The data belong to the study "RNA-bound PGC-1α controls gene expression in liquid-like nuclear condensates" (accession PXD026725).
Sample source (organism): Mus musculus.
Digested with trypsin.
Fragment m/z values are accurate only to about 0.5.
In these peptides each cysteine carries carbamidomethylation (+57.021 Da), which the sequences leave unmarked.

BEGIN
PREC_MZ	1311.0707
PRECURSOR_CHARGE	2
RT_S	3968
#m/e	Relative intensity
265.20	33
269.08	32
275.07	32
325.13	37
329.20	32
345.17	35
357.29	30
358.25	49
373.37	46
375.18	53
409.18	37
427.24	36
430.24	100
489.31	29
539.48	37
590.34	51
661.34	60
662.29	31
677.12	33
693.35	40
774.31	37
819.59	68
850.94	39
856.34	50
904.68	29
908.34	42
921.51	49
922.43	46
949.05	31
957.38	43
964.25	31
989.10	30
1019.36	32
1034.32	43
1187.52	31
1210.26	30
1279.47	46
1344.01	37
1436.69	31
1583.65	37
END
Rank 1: QVM[Oxidation]CLQDFFGDDDIFIACGPEK, 90%
Molecular formula: C114H169N27O38S3
Theoretical neutral mass: 2620.1284 Da
Explained intensity: 40%
Backbone bonds with an ion: 10 of 21
Source protein: Serine/threonine-protein kinase DCLK1 (Dclk1, Q9JLM8)
Taxon: Mus musculus
Neutral mass: 2620.127 Da
Order not shown by the fragments: Q1-M3, C4-F8, G10-D13, P20-K22
Marked peaks: {"y4": 430.24, "y6": 661.34, "b3": 375.18, "y5": 590.34, "b3-NH3": 358.25, "y8": 921.51, "y3": 373.37, "y9": 1034.32, "y7": 774.31, "y14": 1583.65, "y13": 1436.69, "y6 M+1": 662.29, "b3-H2O": 357.29, "y8-NH3": 904.68}